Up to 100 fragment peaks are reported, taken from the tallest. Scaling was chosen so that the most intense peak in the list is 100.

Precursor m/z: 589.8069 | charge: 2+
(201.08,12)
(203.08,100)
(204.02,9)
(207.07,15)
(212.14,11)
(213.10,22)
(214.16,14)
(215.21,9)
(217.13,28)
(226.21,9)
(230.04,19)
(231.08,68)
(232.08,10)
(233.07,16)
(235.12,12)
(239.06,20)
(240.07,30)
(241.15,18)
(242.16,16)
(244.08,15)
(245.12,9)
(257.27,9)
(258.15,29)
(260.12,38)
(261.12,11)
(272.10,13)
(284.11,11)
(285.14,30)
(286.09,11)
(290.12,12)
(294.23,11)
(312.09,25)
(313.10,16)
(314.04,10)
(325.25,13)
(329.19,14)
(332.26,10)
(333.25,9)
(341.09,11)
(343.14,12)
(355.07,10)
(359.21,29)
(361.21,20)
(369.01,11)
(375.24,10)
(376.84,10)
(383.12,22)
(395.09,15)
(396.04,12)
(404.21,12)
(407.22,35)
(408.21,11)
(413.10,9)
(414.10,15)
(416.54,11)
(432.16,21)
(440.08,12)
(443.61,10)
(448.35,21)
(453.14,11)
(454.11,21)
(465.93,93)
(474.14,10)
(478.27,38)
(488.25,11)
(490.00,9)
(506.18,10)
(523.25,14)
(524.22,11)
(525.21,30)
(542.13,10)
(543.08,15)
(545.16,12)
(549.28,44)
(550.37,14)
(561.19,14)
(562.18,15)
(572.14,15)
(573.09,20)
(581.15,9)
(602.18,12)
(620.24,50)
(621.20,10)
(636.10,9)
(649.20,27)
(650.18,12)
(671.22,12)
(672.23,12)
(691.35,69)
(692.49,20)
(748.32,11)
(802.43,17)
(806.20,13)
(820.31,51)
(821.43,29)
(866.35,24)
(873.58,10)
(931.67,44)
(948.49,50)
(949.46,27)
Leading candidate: TEQEAAAAFIK (very high, 99%)
Modifications: none
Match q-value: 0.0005
Measured neutral mass: 1177.599 Da
Identified fragments: a2 203.08, b2-18 213.10, b2 231.08, y2 260.12, b3-18 341.09, y3 407.22, y3 13C 408.21, y4 478.27, b4 488.25, b5-17 542.13, y5 549.28, y5 13C 550.37, y6 620.24, y6 13C 621.20, y7 691.35, y7 13C 692.49, y8-18 802.43, y8 820.31, y8 13C 821.43, y9 948.49, y9 13C 949.46

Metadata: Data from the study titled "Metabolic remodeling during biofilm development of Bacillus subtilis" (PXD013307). The sample was taken from Bacillus subtilis subsp. subtilis NCIB 3610 = ATCC 6051 = DSM 10. Conditions of this sample: strain: NCIB 3610; material: pellicle biofilm cells; time: 32 h. For digestion, trypsin was used. Precursors were fragmented using HCD. Fragment m/z values are accurate only to about 0.5.